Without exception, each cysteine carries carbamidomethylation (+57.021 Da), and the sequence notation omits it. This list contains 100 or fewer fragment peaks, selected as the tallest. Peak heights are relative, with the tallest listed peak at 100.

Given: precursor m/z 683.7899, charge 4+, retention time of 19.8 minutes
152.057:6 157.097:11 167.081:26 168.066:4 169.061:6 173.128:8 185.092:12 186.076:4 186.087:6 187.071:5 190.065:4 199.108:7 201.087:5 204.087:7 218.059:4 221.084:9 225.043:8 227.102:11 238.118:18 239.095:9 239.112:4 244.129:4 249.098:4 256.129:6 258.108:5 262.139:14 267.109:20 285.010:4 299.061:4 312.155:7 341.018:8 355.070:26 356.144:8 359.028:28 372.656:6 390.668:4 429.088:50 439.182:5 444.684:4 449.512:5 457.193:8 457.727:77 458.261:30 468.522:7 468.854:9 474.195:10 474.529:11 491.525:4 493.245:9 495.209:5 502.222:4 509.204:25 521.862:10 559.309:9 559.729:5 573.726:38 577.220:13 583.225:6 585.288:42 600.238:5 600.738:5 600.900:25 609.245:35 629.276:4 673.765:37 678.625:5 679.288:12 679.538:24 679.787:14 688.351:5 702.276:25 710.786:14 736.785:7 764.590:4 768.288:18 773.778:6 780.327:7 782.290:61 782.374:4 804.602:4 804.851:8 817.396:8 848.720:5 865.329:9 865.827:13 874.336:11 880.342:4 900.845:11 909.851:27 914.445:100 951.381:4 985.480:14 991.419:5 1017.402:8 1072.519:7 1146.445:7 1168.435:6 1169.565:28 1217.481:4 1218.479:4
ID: HEPHQDSGEEAEGCPSAPEETPVDK, secure
Calculated mass: 2731.1304 Da
Mass error: +0.0 ppm
Share of listed intensity explained: 72%
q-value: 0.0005
Precursor neutral mass: 2731.130 Da
Stretches of unproven order: H1-E2, P3-Q5, S7-G8, P22-V23, D24-K25
Explained peaks:
m/z 262.139: y2
m/z 458.261: y4
m/z 559.309: y5
m/z 688.351: y6
m/z 817.396: y7
m/z 914.445: y8
m/z 457.727: y8^2+
m/z 985.480: y9
m/z 493.245: y9^2+
m/z 1072.519: y10
m/z 1169.565: y11
m/z 585.288: y11^2+
m/z 267.109: b2
m/z 629.276: b5
m/z 372.656: b6^2+
m/z 444.684: b8^2+
m/z 1017.402: b9
m/z 509.204: b9^2+
m/z 1146.445: b10
m/z 573.726: b10^2+
m/z 1217.481: b11
m/z 609.245: b11^2+
m/z 673.765: b12^2+
m/z 449.512: b12^3+
m/z 702.276: b13^2+
m/z 468.522: b13^3+
m/z 782.290: b14^2+
m/z 521.862: b14^3+
m/z 874.336: b16^2+
m/z 583.225: b16^3+
m/z 909.851: b17^2+
m/z 244.129: y2-H2O
m/z 249.098: b2-H2O
m/z 600.238: b11-H2O^2+
m/z 773.778: b14-NH3^2+
m/z 865.329: b16-H2O^2+
m/z 865.827: b16-NH3^2+
m/z 900.845: b17-H2O^2+
m/z 239.112: a2
m/z 679.288: precursor-H2O^4+
m/z 679.538: precursor-NH3^4+
m/z 157.097: internal-PS-CO
m/z 167.081: internal-PS-H2O
m/z 169.061: internal-GE-H2O
m/z 185.092: internal-PS
m/z 187.071: internal-GE
m/z 190.065: internal-GC-CO
m/z 199.108: internal-TP
m/z 201.087: internal-EA
m/z 218.059: internal-GC
m/z 227.102: internal-EP
m/z 238.118: internal-PSA-H2O
m/z 256.129: internal-PSA
m/z 258.108: internal-AEG
m/z 312.155: internal-PVD
m/z 356.144: internal-PEE
m/z 457.193: internal-PEET
m/z 468.854: b13^3+ isotope
m/z 600.738: b11-H2O^2+ isotope
m/z 679.787: precursor-NH3^4+ isotope
m/z 1218.479: b11 isotope

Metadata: Protein cleavage by trypsin. MS2 fragmentation method: HCD.